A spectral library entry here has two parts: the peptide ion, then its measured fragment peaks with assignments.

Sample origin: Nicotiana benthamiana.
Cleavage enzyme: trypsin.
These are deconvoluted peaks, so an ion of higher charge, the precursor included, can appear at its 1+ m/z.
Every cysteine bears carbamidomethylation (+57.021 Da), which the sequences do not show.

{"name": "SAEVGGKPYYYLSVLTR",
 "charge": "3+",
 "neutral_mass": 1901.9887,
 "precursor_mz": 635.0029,
 "ions": [[101.071,5],[102.055,12,"imm. E"],[110.071,7],[120.081,19],[123.080,5],[128.107,5],[129.102,33],[130.065,3],[130.086,4],[131.081,13,"a(2)"],[133.086,3],[136.076,35,"imm. Y"],[143.118,6],[147.113,13],[155.081,3],[157.133,3],[159.076,19,"b(2)"],[159.091,6],[169.133,4],[171.113,3],[171.149,6],[173.092,4],[175.119,12,"y(1)"],[183.113,3],[183.149,9],[185.128,3],[185.165,5],[186.124,6,"y(3)-H2O 2+"],[187.144,5],[197.128,5],[199.144,7],[199.181,6],[201.087,5],[201.123,8],[211.144,9],[211.180,5],[212.103,4],[213.160,4],[215.139,7],[227.176,3],[239.175,3],[241.191,3],[242.149,3],[243.133,4],[249.123,5],[249.160,11],[262.151,6],[277.155,4],[288.119,21,"b(3)"],[298.213,3],[318.145,3],[368.217,3],[378.199,3],[389.250,8,"y(3)"],[392.145,3],[488.319,4,"y(4)"],[492.290,5],[506.265,4],[528.247,3],[572.808,3],[575.350,23,"y(5)"],[632.344,4],[637.845,3,"y(10) 2+"],[642.395,4],[666.327,3],[668.305,16],[686.318,7],[687.401,12],[688.424,10],[694.378,5],[714.931,6],[731.403,5],[782.445,3],[783.442,3],[785.388,8],[793.448,3],[846.495,4],[851.507,7],[864.473,9],[875.483,8],[967.489,3],[972.516,6],[972.523,7],[974.555,3],[993.514,13],[994.530,5],[1000.542,7],[1004.523,13],[1014.565,4,"y(8)"],[1058.562,33],[1069.570,68],[1073.622,5],[1155.614,22],[1269.715,100],[1274.676,36,"y(10)"],[1314.761,9],[1516.808,16,"y(13)"],[1559.890,27],[1615.881,11,"y(14)"],[1744.934,3,"y(15)"]]}
Probability: 99%

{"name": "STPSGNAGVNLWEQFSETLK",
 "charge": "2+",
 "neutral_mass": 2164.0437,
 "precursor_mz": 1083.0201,
 "ions": [[101.453,2],[120.081,2,"imm. F"],[129.102,4,"y(1)-H2O"],[130.086,2,"y(1)-NH3"],[136.075,3],[147.113,6,"y(1)"],[157.098,1],[159.091,2,"imm. W"],[165.166,1],[172.970,1],[175.119,3],[185.055,1],[185.092,2],[201.123,1],[202.082,5],[215.137,1],[216.097,2],[224.103,1,"int. PSG-H2O"],[227.102,1],[228.136,1,"int. AGV"],[242.113,1,"int. PSG"],[260.197,2,"y(2)"],[292.626,1],[299.137,1],[301.187,11],[311.172,2],[356.156,6,"int. PSGN"],[361.246,3,"y(3)"],[401.289,2],[413.177,1],[453.173,1],[470.199,1],[471.173,7],[490.284,1,"y(4)"],[496.190,1],[540.208,3],[556.260,1],[569.271,3],[572.221,1],[577.318,6,"y(5)"],[584.255,3],[597.230,2],[637.284,2],[655.293,3],[667.261,2],[683.309,2],[685.268,4],[703.392,1],[704.387,3],[705.356,3],[724.389,8,"y(6)"],[726.329,2],[779.365,2],[798.354,7],[798.965,7],[816.913,1],[830.961,8],[835.421,2,"y(7)-NH3"],[851.393,2],[852.446,5,"y(7)"],[869.388,10],[964.459,3,"y(8)-NH3"],[965.449,1],[972.982,2],[980.448,3],[981.492,10,"y(8)"],[1039.493,2],[1040.467,1],[1045.512,1],[1059.573,7],[1061.568,1],[1065.509,2],[1074.010,4],[1074.540,9],[1167.566,22,"y(9)"],[1230.673,3],[1246.611,2],[1280.657,7,"y(10)"],[1377.674,1,"y(11)-NH3"],[1394.694,24,"y(11)"],[1493.764,2,"y(12)"],[1538.885,1],[1550.792,3,"y(13)"],[1607.809,9],[1721.845,2],[1778.868,1],[1779.892,2],[1945.926,22],[1962.954,98],[2101.098,40],[2165.104,100]]}
Probability: 90%

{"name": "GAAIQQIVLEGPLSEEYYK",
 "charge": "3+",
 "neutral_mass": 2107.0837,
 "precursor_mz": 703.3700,
 "ions": [[102.055,2,"imm. E"],[120.081,4],[129.102,3,"y(1)-H2O"],[136.076,3,"imm. Y"],[143.118,1],[147.113,2,"y(1)"],[155.081,1],[175.119,1],[183.149,4],[185.165,2],[189.087,1],[211.144,2],[213.160,3],[215.139,1],[217.082,1],[233.165,2],[243.134,2],[261.160,2],[265.116,2],[310.176,1,"y(2)"],[312.190,1],[350.134,1],[569.303,2,"b(6)"],[602.280,1,"y(4)"],[665.365,1,"b(7)-NH3"],[682.387,5,"b(7)"],[731.323,1,"y(5)"],[765.416,3],[781.457,5,"b(8)"],[785.419,1],[818.355,6,"y(6)"],[822.391,2],[843.496,1],[878.501,2],[894.539,1,"b(9)"],[931.439,2,"y(7)"],[944.539,5],[979.545,6],[1028.492,9,"y(8)"],[1085.514,7,"y(9)"],[1114.644,1],[1162.546,2],[1171.671,3],[1189.682,10],[1214.556,3,"y(10)"],[1327.643,2,"y(11)"],[1361.734,1],[1387.754,2],[1405.767,100]]}
Probability: 99%